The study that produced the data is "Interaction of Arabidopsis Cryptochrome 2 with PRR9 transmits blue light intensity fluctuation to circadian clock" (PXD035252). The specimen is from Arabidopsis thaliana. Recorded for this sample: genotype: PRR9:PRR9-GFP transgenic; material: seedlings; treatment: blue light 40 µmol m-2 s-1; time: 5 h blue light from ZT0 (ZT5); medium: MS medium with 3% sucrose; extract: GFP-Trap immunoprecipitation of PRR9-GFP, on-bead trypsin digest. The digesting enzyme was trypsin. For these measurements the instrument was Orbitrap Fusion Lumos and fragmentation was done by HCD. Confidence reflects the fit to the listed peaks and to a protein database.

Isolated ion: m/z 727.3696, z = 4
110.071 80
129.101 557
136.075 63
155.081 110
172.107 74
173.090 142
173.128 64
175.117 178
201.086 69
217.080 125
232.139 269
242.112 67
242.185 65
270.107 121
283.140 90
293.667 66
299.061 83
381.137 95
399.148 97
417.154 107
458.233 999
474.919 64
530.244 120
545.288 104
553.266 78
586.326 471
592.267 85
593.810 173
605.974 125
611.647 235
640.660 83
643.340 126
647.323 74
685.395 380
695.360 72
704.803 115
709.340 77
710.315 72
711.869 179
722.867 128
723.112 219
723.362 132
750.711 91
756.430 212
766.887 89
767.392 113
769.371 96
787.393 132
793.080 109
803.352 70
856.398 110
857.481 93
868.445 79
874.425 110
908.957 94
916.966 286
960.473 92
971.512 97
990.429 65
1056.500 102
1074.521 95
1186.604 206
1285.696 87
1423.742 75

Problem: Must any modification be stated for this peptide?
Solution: None.

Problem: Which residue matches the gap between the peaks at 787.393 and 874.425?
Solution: The match is serine (S): gap 87.032, residue mass 87.032.

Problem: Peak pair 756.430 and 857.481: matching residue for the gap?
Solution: Difference 101.051, in line with threonine (T) (residue mass 101.048).

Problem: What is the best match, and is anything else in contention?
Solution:
1. EASELKESLSPGQQHVSQNTAVKPEGR - 0.99

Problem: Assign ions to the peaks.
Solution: y4 = 458.233, y5 = 586.326, y6 = 685.395, y17 2+ = 916.966, y2 = 232.139, y17 3+ = 611.647, precursor-NH3 4+ = 723.112, y7 = 756.430, y11 = 1186.604, y13 2+ = 711.869, y1 = 175.117, y11 2+ = 593.810, a2 = 173.090, b7 = 787.393, precursor-NH3 4+ iso1 = 723.362, precursor-H2O 4+ = 722.867, y12 2+ = 643.340, internal-SE = 217.080, b3-H2O = 270.107, b5 = 530.244, y14-NH3 2+ = 767.392, internal-PG = 155.081, b8 = 874.425, b8-H2O = 856.398, y22 3+ = 793.080, b4 = 417.154, b10-H2O = 1056.500, y9 = 971.512, b4-H2O = 399.148, b7-H2O = 769.371, b10 = 1074.521, y8 = 857.481, y18 2+ = 960.473, internal-PGQ = 283.140, y14-H2O 2+ = 766.887, y12 = 1285.696, y18 3+ = 640.660, immonium H = 110.071, y16 2+ = 868.445, internal-PGQQHV = 647.323, b2 = 201.086, internal-SPG = 242.112, y5 2+ = 293.667, internal-LK = 242.185, y13 3+ = 474.919

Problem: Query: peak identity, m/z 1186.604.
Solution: m/z 1186.604: y11, the last 11 residues (SQNTAVKPEGR), charge 1+.

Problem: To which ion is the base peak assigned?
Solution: The signal at m/z 458.233 corresponds to y4, namely the last 4 residues (PEGR), charge 1+.

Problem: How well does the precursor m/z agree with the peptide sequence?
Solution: By calculation the m/z is 727.3705, which means an error of -1.3 ppm.